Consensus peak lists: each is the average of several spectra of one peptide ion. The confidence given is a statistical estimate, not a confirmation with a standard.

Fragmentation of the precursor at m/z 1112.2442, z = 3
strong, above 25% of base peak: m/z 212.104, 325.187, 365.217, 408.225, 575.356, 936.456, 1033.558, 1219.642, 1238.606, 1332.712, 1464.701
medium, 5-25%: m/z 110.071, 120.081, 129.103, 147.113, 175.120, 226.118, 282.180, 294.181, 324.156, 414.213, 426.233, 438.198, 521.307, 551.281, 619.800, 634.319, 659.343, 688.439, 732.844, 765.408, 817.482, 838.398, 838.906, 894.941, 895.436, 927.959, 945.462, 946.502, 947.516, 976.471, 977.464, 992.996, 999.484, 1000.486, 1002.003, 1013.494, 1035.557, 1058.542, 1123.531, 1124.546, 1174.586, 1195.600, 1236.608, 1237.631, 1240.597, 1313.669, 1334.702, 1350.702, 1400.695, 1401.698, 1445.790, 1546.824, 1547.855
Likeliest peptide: YLHTLHTM(ox)GPAPEPNLTILWSEELPIAFK (confidence 0.98)
Calculated mass: 3333.7108 Da
Protein match: PFL-like enzyme TdcE (tdcE, P42632)
Taxon: Escherichia coli
Residues whose order the peaks leave open: Y1-H3, T4-H6, T7-M8, G9-A11, P12-E13, P14-N15, S21-E22, P25-I26
Fragment assignments: immonium H 110.07; immonium F 120.08; y1-H2O 129.10; y1 147.11; internal PN 212.10; internal GPA 226.12; internal PIA 282.18; y2 294.18; internal PEP 324.16; internal PNL 325.19; y3 365.22; b3 414.21; internal PNLT 426.23; internal PEPN 438.20; internal PEPNL 551.28; y5 575.36; b11(2+) 619.80; y6 688.44; b13(2+) 732.84; b6 765.41; y7 817.48; b15(2+) 838.40; b15(2+) 13C 838.91; b16(2+) 894.94; b16(2+) 13C 895.44; b17-H2O(2+) 936.46; b17(2+) 945.46; b18-H2O(2+) 993.00; b18(2+) 1002.00; b8 1013.49; y9 1033.56; b19(2+) 1058.54; b11-CH4SO 1174.59; y10 1219.64; b11 1238.61; y11 1332.71; b13-CH4SO 1400.70; y25-H2O(2+) 1401.70; y12 1445.79; b13 1464.70; y13 1546.82

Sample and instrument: The sample originates from Escherichia coli. Precursors were fragmented using HCD.